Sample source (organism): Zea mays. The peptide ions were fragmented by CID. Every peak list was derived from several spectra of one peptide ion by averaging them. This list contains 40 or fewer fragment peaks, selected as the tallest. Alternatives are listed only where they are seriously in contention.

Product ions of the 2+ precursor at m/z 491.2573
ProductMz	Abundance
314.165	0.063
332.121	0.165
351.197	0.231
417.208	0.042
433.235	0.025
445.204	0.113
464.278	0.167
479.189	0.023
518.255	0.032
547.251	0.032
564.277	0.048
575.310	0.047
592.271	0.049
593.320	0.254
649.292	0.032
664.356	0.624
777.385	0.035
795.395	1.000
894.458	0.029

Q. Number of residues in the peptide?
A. 9 residues long.

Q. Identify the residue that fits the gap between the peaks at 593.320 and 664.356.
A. That is a gap of 71.036, so it matches alanine (A) (residue mass 71.037).

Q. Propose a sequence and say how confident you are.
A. SVMAELFGK (very high)

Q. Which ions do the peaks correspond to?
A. 314.165 [int(AEL)], 332.121 [int(MAE)], 351.197 [y3], 445.204 [int(MAEL)], 464.278 [y4], 575.310 [y5-18], 593.320 [y5], 664.356 [y6], 777.385 [y7-18], 795.395 [y7], 894.458 [y8]

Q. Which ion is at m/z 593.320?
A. m/z 593.320 is y5: the last 5 residues (ELFGK), charge 1+.

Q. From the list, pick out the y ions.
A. y3, y4, y5, y6, y7 and y8.